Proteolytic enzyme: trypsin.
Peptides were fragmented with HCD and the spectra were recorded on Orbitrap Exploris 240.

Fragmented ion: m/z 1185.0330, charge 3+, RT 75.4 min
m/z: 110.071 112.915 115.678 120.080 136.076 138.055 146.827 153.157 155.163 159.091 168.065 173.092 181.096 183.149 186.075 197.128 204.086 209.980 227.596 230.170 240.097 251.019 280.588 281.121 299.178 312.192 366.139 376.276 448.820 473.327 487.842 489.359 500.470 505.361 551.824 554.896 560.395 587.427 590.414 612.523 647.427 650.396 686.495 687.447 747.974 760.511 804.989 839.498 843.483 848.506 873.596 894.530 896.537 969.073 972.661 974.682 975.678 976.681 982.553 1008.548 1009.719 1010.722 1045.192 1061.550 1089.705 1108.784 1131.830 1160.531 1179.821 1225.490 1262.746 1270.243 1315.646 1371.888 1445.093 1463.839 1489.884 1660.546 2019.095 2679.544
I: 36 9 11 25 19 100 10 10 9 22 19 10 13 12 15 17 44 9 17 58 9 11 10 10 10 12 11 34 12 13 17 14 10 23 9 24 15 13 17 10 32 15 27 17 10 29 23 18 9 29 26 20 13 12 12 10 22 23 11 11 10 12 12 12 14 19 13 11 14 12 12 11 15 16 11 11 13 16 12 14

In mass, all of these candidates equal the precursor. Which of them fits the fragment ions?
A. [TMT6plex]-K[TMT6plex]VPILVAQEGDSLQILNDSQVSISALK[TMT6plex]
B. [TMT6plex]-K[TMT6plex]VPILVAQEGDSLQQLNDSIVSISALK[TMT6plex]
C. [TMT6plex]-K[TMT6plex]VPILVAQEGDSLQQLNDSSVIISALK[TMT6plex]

Final answer: C, [TMT6plex]-K[TMT6plex]VPILVAQEGDSLQQLNDSSVIISALK[TMT6plex]. Compare the matched b and y ions: 17 for A, 17 for B and 19 for C.

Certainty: 0.99
Peak identities: 230.170 tag ion, 376.276 y1, 448.820 b4++, 489.359 y2, 505.361 b5++, 554.896 b6++, 560.395 y3, 587.427 b1, 590.414 b7++, 647.427 y4, 686.495 b2, 760.511 y5, 804.989 b11++, 839.498 b12-H2O++, 848.506 b12++, 873.596 y6, 896.537 b13-NH3++, 969.073 b14++, 972.661 y7, 1009.719 b5, 1010.722 b5 13C, 1108.784 b6, 1179.821 b7